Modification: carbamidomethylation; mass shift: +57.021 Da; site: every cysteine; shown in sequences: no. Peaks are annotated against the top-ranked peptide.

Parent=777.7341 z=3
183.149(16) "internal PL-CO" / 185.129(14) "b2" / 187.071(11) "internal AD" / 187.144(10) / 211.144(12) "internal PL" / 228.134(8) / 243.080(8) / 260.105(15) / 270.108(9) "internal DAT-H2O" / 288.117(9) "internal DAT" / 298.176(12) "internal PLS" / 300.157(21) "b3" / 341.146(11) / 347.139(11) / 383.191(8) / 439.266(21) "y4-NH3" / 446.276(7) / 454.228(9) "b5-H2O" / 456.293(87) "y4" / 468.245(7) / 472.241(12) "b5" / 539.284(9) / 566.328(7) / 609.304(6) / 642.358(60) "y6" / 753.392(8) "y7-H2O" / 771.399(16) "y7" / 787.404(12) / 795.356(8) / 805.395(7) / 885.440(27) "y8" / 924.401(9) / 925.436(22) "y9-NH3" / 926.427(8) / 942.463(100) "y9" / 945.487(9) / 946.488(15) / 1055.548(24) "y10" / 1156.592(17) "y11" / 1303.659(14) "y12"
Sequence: LADATPLSSTAFTIGNEGEPAIR - 99%
Calculated monoisotopic mass: 2330.1754 Da
Mass error: +2.2 ppm
Matched intensity: 75%
Source protein: Uncharacterized protein (LMXM_18_1625, E9ARU7)
Position in protein: 154-176
Stretches of unproven order: L1-A2, A4-T5, P6-A11, G18-E19, P20-R23

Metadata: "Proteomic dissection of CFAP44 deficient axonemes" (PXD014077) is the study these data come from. The sample derives from Leishmania mexicana MHOM/GT/2001/U1103. Experimental condition: strain: MHOM/GT/2001/U1103 Cas9 T7; material: flagellar skeletons (axonemes) of promastigotes; genotype: parental (Cas9 T7); extract: detergent- and salt-insoluble flagellar skeleton fraction. Digestion of the proteins employed trypsin. Instrument used: Q Exactive. Fragmentation used: HCD.